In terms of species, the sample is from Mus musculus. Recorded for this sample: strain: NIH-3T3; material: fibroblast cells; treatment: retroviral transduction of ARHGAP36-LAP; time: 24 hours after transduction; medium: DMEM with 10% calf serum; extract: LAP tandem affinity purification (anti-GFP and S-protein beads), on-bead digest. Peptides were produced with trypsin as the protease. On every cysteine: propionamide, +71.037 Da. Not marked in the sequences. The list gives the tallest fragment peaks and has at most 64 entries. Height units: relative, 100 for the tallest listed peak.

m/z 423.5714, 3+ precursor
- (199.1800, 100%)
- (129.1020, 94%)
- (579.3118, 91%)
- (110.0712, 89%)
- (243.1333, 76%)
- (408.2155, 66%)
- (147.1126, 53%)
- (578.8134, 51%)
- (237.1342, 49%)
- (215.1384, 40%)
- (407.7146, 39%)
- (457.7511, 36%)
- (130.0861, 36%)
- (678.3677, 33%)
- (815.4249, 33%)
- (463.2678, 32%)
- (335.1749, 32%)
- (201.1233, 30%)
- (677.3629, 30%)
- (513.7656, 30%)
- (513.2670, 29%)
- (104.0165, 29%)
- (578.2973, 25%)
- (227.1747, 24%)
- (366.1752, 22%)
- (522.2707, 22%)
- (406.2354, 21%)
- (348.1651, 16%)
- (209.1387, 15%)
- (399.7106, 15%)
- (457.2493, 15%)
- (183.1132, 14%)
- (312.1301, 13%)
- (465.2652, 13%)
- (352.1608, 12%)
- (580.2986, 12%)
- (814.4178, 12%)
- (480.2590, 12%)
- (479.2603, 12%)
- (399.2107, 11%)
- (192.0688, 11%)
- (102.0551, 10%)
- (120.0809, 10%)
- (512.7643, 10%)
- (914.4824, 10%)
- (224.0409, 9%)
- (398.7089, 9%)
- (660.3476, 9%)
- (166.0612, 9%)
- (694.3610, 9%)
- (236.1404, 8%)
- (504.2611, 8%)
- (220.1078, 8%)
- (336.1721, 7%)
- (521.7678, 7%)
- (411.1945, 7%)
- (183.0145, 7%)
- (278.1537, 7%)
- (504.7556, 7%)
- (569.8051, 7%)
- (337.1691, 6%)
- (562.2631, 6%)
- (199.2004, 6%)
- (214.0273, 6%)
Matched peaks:
- 147.1126: y1 +K
- 278.1537: y2 +M
- 335.1749: y3 +G
- 463.2678: y4 +K
- 578.2973: y5 +D
- 677.3629: y6 +V
- 814.4178: y7 +H
- 407.7146: y7^2+
- 457.2493: y8^2+ +V
- 521.7678: y9^2+ +E
- 227.1747: b2 +IL
- 129.1020: y1-H2O
- 130.0861: y1-NH3
- 398.7089: y7-H2O^2+
- 512.7643: y9-H2O^2+
- 569.8051: y10-NH3^2+
- 199.1800: a2
- 348.1651: int EVH-H2O
- 352.1608: int HVD
- 366.1752: int EVH
- 479.2603: int LEVH
- 480.2590: int HVDK
- 102.0551: imm. E
- 110.0712: imm. H
Rank 1: ILEVHVDKGMK
How sure: confident, 99%
Mods: none | Precursor error: -2.7 ppm | Bond coverage: 9 of 10 | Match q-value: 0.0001 | Protein: DnaJ homolog subfamily A member 2 (Dnaja2, Q9QYJ0) | Organism: Mus musculus | Residues the ladder does not order: none